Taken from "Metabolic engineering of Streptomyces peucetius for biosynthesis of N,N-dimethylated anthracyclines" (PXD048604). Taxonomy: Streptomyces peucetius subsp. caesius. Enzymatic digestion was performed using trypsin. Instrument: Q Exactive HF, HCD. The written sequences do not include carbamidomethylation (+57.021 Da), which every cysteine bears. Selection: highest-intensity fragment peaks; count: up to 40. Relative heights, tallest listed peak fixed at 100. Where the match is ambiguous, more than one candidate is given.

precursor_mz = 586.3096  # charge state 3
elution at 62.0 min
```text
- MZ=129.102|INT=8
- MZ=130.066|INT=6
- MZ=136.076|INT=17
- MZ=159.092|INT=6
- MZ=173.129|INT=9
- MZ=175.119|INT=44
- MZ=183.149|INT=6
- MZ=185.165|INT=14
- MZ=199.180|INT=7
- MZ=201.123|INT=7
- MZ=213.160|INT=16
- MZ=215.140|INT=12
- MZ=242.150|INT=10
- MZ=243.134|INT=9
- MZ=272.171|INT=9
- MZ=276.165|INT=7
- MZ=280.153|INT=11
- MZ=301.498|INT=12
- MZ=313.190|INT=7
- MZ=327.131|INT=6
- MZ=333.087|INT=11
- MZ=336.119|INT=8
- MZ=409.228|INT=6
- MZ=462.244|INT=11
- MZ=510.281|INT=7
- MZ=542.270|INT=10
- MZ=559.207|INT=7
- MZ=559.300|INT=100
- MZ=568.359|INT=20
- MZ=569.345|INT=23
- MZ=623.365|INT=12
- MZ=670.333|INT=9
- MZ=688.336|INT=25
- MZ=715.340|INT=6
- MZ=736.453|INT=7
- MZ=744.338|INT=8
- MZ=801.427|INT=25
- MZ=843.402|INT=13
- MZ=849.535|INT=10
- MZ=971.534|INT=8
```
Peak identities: 175.119 y1 +R; 276.165 y2 +T; 462.244 y3 +W; 559.300 y4 +P; 280.153 y4^2; 688.336 y5 +E; 801.427 y6 +L; 971.534 y8 +GL; 213.160 b2 +VL; 715.340 b7; 843.402 b9 +AG; 542.270 y4-NH3; 670.333 y5-H2O; 185.165 a2; 215.140 LE-CO internal; 242.150 AGL internal; 243.134 LE internal; 313.190 AAGL internal; 333.087 CGD internal; 159.092 immonium W
Shortlist:
1. VLVCGDAAGLLEPWTR, 0.99
Mods: only the fixed ones; Intensity explained: 65%; Cleavages seen: 10 of 15; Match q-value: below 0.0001; Source protein: Geranylgeranyl reductase family protein (OGH68_04190, A0ABY6I3Z7); Location: 284-299; Protein's organism: Streptomyces peucetius; Precursor neutral mass: 1755.907 Da